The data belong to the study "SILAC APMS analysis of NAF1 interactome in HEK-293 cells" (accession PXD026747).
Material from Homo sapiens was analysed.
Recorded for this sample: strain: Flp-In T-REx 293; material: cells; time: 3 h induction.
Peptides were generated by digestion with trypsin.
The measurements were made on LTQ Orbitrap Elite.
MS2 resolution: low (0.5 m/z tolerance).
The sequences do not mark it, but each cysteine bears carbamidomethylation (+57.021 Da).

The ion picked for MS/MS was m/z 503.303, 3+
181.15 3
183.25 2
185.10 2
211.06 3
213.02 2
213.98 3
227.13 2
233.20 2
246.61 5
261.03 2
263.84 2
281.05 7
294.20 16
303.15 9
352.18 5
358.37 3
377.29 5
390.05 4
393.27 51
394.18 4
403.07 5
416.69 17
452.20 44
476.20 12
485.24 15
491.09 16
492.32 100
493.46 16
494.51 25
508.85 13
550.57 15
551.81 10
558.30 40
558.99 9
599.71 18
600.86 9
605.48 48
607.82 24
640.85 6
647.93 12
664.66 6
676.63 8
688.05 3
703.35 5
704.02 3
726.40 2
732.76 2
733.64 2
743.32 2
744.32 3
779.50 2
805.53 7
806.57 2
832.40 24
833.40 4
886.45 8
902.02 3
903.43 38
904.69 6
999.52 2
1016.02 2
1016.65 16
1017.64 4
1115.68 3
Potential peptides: {"VNYVVQEAIVVIR[+6.0201]": "near certain"}
PTMs: a heavy SILAC label on R13; Formula: C63[13C]6H116N18O19; Intensity explained: 72%; Source protein: AP-2 complex subunit beta (AP2B1, P63010); Position in protein: 403-415; Observed mass: 1506.887 Da; Residues whose order the peaks leave open: V1-N2, V5-Q6
Interpreted peaks: 181.15: y1+, 294.20: y2+, 393.27: y3+, 492.32: y4+, 605.48: y5+, 303.15: y5++, 805.53: y7+, 647.93: y11++, 213.98: b2+, 377.29: b3+, 476.20: b4+, 703.35: b6+, 352.18: b6++, 832.40: b7+, 416.69: b7++, 903.43: b8+, 452.20: b8++, 1016.65: b9+, 508.85: b9++, 1115.68: b10+, 558.30: b10++, 607.82: b11++, 886.45: b8-NH3+, 999.52: b9-NH3+, 394.18: y3+ isotope, 493.46: y4+ isotope, 806.57: y7+ isotope, 833.40: b7+ isotope, 1017.64: b9+ isotope